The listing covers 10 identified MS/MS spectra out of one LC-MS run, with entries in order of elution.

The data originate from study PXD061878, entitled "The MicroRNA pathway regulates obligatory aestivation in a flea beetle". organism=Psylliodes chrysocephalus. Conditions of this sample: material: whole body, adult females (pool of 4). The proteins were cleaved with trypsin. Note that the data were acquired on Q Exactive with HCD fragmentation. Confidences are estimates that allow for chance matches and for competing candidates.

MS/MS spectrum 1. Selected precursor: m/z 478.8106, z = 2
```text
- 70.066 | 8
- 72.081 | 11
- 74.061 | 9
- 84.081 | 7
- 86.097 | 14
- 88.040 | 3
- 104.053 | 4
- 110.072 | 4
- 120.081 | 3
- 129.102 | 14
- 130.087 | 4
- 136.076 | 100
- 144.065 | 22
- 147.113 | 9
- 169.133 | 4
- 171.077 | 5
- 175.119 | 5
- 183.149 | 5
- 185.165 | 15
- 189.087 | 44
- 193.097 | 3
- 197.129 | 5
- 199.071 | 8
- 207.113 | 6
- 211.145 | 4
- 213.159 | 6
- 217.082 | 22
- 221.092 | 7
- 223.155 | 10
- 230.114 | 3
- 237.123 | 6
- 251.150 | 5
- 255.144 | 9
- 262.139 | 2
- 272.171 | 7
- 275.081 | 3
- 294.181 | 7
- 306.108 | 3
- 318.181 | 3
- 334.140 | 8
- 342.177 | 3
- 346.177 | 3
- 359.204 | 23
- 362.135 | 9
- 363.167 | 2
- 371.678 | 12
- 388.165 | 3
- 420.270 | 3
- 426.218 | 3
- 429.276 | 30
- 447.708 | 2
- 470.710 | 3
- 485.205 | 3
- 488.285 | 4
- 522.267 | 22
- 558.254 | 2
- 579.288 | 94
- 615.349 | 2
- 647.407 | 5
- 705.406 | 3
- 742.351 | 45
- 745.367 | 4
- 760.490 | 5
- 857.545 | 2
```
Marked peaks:
70.07  P immonium
72.08  V immonium
74.06  T immonium
84.08  K-NH3 immonium
86.10  L/I immonium
129.10  y1-H2O+
130.09  y1-NH3+
147.11  y1+
169.13  a2+
197.13  b2+
420.27  y8-H2O++
429.28  y8++
647.41  y6+
760.49  y7+
857.55  y8+
Ranked matches: {"VPLTSALKK": "probable, 90%"}
Modifications: none; Monoisotopic mass: 955.6066 Da; Cleavages seen: 4 of 8; Taxon: Psylliodes chrysocephalus

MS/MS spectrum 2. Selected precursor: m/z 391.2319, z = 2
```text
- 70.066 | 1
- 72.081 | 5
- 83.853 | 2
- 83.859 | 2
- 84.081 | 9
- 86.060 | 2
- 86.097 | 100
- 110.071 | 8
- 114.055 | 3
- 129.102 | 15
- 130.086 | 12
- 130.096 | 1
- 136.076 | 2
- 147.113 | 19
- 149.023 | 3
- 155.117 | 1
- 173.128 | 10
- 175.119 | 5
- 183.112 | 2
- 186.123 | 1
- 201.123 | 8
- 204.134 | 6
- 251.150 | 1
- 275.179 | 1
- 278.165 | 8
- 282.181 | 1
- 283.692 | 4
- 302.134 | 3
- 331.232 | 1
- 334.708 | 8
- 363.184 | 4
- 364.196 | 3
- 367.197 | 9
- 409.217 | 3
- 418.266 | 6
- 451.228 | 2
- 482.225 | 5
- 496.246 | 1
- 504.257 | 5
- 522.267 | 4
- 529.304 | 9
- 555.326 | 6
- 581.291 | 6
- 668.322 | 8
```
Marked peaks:
84.08  K-NH3 immonium
86.06  a1+
86.10  L/I immonium
110.07  H immonium
114.06  b1+
129.10  y1-H2O+
130.09  y1-NH3+
147.11  y1+
201.12  y4-NH3++
251.15  internal LH
278.17  y5++
331.23  y3+
334.71  y6++
364.20  b3+
409.22  internal LHSA
418.27  y4+
451.23  b4+
504.26  b5-H2O+
522.27  b5+
555.33  y5+
Ranked matches: {"[Acetyl]-ALHSAIK": "secure, 99%"}
Modifications: acetylation on the N-terminus; Monoisotopic mass: 780.4494 Da; Cleavages seen: 6 of 6; Taxon: Psylliodes chrysocephalus

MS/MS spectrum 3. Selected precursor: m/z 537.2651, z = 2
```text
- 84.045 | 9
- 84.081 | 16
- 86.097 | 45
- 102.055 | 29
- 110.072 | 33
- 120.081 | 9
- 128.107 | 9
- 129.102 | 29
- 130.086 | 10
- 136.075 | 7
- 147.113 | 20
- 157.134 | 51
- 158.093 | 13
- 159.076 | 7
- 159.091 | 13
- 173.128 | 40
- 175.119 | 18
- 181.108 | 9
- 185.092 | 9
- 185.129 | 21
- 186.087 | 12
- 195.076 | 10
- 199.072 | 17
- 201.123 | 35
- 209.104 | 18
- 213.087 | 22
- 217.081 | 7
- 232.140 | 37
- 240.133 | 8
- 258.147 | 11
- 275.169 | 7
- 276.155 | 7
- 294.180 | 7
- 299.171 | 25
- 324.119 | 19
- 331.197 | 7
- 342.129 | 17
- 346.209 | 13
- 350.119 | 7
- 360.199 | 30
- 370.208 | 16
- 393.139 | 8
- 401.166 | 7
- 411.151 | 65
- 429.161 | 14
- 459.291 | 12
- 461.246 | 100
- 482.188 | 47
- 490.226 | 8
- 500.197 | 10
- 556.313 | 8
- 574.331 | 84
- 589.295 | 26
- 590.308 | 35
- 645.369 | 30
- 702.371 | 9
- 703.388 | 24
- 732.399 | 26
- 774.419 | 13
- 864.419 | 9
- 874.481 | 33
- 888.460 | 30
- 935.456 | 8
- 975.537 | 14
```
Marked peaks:
84.05  a1+
86.10  L/I immonium
102.06  E immonium
157.13  internal AL-CO
158.09  y1-NH3+
159.08  internal SA
175.12  y1+
185.09  a2+
185.13  internal AL
186.09  internal QG
195.08  b2-H2O+
199.07  internal ES-H2O
213.09  b2+
217.08  internal ES
232.14  y2+
324.12  b3-H2O+
342.13  b3+
360.20  y3+
401.17  a4+
411.15  b4-H2O+
429.16  b4+
461.25  y4+
482.19  b5-H2O+
500.20  b5+
574.33  y5+
645.37  y6+
732.40  y7+
Ranked matches: {"[Gln->pyro-Glu]-QTESALTQGR": "secure, 99%"}
Modifications: cyclisation to pyroglutamate on the N-terminus; Monoisotopic mass: 1072.5149 Da; Cleavages seen: 8 of 9; Taxon: Psylliodes chrysocephalus
Likely co-fragmented peptide: VTGNIMLAQK/2 at m/z 537.80, with y1+ 147.11, b2+ 201.12, b3+ 258.15, y2+ 275.17, y3+ 346.21, y4+ 459.29, y8+ 874.48

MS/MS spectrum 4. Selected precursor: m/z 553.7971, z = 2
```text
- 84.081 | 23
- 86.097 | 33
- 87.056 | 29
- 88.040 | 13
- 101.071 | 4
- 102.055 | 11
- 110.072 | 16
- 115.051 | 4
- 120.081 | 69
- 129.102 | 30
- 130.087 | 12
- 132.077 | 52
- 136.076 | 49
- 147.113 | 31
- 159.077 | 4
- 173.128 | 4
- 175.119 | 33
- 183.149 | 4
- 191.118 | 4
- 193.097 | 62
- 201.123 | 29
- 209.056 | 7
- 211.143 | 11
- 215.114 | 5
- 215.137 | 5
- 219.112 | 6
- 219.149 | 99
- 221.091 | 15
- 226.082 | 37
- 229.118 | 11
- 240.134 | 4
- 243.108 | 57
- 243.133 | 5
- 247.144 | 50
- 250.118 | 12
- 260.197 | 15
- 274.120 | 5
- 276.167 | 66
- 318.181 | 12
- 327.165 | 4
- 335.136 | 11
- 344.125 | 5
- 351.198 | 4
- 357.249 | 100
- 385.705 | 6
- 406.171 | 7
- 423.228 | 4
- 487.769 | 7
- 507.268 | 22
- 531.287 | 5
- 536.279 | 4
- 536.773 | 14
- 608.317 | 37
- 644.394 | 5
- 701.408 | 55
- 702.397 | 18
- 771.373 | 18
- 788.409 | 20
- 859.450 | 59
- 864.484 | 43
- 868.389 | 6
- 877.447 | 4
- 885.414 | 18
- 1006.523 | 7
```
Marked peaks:
84.08  K-NH3 immonium
86.10  L/I immonium
87.06  a1+
101.07  Q immonium
129.10  y1-H2O+
130.09  y1-NH3+
136.08  Y immonium
147.11  y1+
215.11  a2+
226.08  b2-NH3+
243.11  b2+
260.20  y2+
357.25  y3+
406.17  b3+
487.77  y9-H2O++
644.39  y6+
701.41  y7+
864.48  y8+
Ranked matches: {"NQYGSSIPLK": "secure, 99%"}
Modifications: none; Monoisotopic mass: 1105.5768 Da; Cleavages seen: 6 of 9; Taxon: Psylliodes chrysocephalus

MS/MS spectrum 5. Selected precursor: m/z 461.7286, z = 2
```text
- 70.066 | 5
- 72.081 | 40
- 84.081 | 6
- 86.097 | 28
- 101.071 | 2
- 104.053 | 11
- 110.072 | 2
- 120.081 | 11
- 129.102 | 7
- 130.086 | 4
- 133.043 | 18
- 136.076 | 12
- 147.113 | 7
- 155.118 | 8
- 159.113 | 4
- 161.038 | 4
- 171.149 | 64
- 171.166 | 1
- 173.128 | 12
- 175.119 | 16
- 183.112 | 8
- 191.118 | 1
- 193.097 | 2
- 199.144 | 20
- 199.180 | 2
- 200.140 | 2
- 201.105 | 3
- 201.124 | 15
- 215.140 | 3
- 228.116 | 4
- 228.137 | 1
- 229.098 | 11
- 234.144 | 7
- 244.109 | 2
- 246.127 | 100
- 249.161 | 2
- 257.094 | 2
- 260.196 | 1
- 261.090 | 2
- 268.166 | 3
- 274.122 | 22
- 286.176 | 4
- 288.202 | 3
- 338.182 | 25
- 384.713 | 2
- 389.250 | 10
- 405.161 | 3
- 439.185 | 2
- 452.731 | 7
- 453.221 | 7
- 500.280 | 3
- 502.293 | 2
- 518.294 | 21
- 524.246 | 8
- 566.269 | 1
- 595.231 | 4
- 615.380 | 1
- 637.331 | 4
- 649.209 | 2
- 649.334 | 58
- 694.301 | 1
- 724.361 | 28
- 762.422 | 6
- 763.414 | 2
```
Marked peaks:
86.10  L/I immonium
104.05  M immonium
133.04  a1+
175.12  y1+
215.14  internal TL
246.13  a2+
261.09  internal ME
274.12  b2+
288.20  y2+
389.25  y3+
405.16  b3+
500.28  y4-H2O+
518.29  y4+
649.33  y5+
762.42  y6+
Ranked matches: {"C[Carbamidomethyl]LMETLR": "secure, 99%"}
Modifications: carbamidomethylation on C1; Monoisotopic mass: 921.4412 Da; Cleavages seen: 6 of 6; Taxon: Psylliodes chrysocephalus
Likely co-fragmented peptide: VVSLADYR/2 at m/z 461.75, with b2+ 199.14, b3+ 286.18, y2+ 338.18, y4+ 524.25, y5+ 637.33, y6+ 724.36

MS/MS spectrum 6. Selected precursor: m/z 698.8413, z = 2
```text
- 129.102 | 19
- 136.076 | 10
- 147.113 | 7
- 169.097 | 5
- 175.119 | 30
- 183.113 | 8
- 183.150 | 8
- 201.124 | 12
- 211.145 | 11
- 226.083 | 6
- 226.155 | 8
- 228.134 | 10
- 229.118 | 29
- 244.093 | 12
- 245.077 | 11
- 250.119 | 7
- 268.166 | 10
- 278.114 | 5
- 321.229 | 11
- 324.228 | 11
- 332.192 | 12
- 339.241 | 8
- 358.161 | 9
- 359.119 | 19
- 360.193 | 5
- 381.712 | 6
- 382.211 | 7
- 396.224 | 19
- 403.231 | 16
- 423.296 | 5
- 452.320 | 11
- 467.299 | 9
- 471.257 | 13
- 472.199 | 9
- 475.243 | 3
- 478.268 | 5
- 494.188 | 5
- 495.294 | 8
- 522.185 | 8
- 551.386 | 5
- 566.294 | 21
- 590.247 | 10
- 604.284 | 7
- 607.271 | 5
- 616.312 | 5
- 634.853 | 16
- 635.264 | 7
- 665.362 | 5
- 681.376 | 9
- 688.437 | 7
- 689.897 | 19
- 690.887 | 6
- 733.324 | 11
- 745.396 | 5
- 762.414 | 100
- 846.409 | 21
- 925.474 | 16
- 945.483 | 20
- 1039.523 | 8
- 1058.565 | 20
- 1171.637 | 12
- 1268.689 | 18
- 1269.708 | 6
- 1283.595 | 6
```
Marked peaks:
129.10  y1-H2O+
136.08  Y immonium
147.11  y1+
201.12  a2+
229.12  b2+
332.19  y3+
358.16  b3+
359.12  internal DEN
360.19  internal YPV
381.71  y7++
403.23  y4+
472.20  b4+
522.19  internal DENY
566.29  y5+
607.27  a5+
616.31  internal PVYANA
635.26  b5+
665.36  y6+
745.40  y7-NH3+
762.41  y7+
925.47  y8+
1039.52  y9+
1283.60  y11+
Ranked matches: {"IDENYPVYANAK": "secure, 99%"}
Modifications: none; Monoisotopic mass: 1395.6670 Da; Cleavages seen: 10 of 11; Taxon: Psylliodes chrysocephalus

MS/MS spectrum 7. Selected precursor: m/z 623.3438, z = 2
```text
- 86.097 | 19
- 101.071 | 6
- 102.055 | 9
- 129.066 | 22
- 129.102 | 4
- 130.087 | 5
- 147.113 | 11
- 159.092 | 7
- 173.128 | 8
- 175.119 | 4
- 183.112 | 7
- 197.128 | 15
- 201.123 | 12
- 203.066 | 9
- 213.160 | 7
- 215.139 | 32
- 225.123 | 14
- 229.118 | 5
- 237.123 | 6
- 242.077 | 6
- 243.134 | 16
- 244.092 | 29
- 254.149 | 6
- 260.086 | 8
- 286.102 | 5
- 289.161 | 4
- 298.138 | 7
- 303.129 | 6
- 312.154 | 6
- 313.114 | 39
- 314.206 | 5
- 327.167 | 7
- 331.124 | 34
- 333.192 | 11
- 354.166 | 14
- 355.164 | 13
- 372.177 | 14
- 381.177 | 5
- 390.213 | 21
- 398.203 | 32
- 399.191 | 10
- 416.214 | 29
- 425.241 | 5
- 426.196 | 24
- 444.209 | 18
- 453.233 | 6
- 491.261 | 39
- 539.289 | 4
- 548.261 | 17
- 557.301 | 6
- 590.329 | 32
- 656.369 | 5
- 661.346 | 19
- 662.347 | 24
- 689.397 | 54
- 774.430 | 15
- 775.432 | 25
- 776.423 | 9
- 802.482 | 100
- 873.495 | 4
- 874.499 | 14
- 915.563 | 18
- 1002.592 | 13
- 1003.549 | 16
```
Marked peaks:
86.10  L/I immonium
101.07  a2+
129.07  b2+
129.10  y1-H2O+
130.09  y1-NH3+
147.11  y1+
159.09  W immonium
173.13  internal SI-CO
183.11  internal SI-H2O
201.12  internal SI
203.07  internal DS
213.16  internal IV
242.08  internal GDS-H2O
244.09  b3+
260.09  internal GDS
303.13  a4+
313.11  b4-H2O+
314.21  internal SII
331.12  b4+
333.19  y2+
390.21  y3+
416.21  a5+
426.20  b5-H2O+
444.21  b5+
491.26  y4+
590.33  y5+
689.40  y6+
802.48  y7+
915.56  y8+
1002.59  y9+
Ranked matches: {"AGDSIIVVTGWK": "secure, 99%"}
Modifications: none; Monoisotopic mass: 1244.6765 Da; Cleavages seen: 10 of 11; Taxon: Psylliodes chrysocephalus
Likely co-fragmented peptide: ELEVLLMQNR/2 at m/z 622.84, with y1+ 175.12, b2+ 243.13, y2+ 289.16, b3+ 372.18, y4+ 548.26, y5+ 661.35, y6+ 774.43, y7+ 873.50

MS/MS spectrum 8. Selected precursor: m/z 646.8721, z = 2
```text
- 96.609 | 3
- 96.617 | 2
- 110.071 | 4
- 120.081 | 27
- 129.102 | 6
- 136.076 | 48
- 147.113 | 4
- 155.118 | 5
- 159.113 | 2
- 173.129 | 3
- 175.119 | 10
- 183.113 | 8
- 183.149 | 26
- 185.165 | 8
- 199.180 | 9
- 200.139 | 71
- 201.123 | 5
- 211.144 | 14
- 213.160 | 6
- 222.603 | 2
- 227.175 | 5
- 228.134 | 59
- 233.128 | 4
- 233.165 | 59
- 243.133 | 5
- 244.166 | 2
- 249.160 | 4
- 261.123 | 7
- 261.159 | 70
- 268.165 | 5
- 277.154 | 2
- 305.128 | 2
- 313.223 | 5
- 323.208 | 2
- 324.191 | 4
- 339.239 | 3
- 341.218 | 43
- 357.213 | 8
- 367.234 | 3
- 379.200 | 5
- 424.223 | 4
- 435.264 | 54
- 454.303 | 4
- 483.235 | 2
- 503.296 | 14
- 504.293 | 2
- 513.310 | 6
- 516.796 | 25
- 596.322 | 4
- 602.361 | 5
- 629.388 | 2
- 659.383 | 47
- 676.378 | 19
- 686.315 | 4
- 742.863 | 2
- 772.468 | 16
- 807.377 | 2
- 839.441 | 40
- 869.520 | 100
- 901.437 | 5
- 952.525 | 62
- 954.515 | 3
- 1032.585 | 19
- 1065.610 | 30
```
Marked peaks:
120.08  F immonium
136.08  Y immonium
175.12  y1+
183.15  internal PI-CO
211.14  internal PI
233.13  internal YP-CO
233.17  a2+
249.16  internal LY-CO
261.12  internal YP
261.16  b2+
268.17  internal PIG
277.15  internal LY
357.21  internal IGVS
367.23  internal PIGV
424.22  b3+
435.26  y9++
503.30  y5+
516.80  y10++
602.36  y6+
659.38  y7+
772.47  y8+
869.52  y9+
1032.59  y10+
Ranked matches: {"FLYPIGVSAVAR": "secure, 99%"}
Modifications: none; Monoisotopic mass: 1291.7289 Da; Cleavages seen: 7 of 11; Taxon: Psylliodes chrysocephalus

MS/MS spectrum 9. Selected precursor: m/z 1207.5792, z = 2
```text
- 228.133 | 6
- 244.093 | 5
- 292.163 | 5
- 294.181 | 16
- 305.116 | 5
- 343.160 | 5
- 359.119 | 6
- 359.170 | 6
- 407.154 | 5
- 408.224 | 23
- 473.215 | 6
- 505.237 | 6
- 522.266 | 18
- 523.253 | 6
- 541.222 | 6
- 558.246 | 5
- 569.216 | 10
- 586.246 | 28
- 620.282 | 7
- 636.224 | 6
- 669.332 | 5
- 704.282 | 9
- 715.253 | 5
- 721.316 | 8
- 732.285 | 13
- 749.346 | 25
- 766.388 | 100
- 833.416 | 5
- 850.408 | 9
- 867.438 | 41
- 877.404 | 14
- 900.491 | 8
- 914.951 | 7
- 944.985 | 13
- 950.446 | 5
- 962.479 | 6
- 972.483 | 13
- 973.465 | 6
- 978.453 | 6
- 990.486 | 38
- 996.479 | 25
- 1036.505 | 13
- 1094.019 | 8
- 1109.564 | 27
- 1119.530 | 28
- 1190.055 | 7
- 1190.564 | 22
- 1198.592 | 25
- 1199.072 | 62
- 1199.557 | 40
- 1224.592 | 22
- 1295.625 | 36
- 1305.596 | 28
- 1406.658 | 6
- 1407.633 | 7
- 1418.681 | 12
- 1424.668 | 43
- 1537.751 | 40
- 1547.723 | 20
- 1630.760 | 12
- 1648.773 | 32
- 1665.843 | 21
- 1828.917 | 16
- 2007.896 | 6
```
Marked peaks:
228.13  b2+
244.09  internal NE
292.16  internal YK
294.18  y2+
343.16  b3+
359.12  internal DNE
359.17  internal PFN
407.15  internal NEY
408.22  y3+
473.22  internal PFNN
505.24  y4-NH3+
522.27  y4+
569.22  b5-NH3+
586.25  b5+
620.28  internal PFNNF
669.33  y5+
732.29  b6-NH3+
766.39  y6+
833.42  y14++
850.41  y7-NH3+
867.44  y7+
877.40  b7+
914.95  y15++
972.48  b8-H2O+
973.47  b8-NH3+
990.49  b8+
996.48  y8+
1036.51  y17++
1094.02  y18++
1109.56  y9+
1119.53  b9+
1190.56  b10+
1199.07  prec-NH3++
1224.59  y10+
1295.63  y11+
1305.60  b11+
1406.66  y12-H2O+
1407.63  y12-NH3+
1418.68  b12+
1424.67  y12+
1537.75  y13+
1547.72  b13+
1630.76  b14-H2O+
1648.77  b14+
1665.84  y14+
1828.92  y15+
Ranked matches: {"LNDNEYKLEADIETPFNNFK": "secure, 99%"}
Modifications: none; Monoisotopic mass: 2413.1438 Da; Cleavages seen: 16 of 19; Taxon: Psylliodes chrysocephalus

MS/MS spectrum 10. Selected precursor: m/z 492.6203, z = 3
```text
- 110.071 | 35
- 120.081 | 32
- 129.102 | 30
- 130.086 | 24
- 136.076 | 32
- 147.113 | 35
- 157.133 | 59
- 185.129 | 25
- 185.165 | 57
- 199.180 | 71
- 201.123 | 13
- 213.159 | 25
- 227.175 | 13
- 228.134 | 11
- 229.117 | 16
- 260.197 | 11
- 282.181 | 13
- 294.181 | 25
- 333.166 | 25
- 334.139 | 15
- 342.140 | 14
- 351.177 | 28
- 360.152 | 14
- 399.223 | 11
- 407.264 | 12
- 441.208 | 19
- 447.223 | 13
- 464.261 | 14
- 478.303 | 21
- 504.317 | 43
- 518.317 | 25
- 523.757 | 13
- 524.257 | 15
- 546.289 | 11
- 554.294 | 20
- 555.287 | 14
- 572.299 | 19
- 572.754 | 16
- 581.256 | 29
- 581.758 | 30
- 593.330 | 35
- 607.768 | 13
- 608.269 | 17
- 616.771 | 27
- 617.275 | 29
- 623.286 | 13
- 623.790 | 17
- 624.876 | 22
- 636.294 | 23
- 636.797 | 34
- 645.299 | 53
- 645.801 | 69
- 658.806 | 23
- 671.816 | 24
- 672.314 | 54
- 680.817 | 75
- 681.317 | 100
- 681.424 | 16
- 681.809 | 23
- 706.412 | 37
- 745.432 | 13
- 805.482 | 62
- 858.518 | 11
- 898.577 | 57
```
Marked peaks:
120.08  F immonium
129.10  y1-H2O+
130.09  y1-NH3+
147.11  y1+
185.17  a2+
213.16  b2+
260.20  y2+
282.18  b3-H2O+
334.14  internal DAF
360.15  internal SGNT
399.22  internal VIDA
407.26  y3+
447.22  internal IDAF
478.30  y4+
554.29  b6-H2O+
572.30  b6+
593.33  y5+
706.41  y6+
805.48  y7+
Ranked matches: {"VISGNTVVIDAFIK": "secure, 99%"}
Modifications: none; Monoisotopic mass: 1474.8395 Da; Cleavages seen: 9 of 13; Taxon: Psylliodes chrysocephalus
Likely co-fragmented peptide: LLNVHPALLPLFK/3 at m/z 492.31, with b2+ 227.18, y2+ 294.18, y4+ 504.32, b7+ 745.43, b8+ 858.52, y8+ 898.58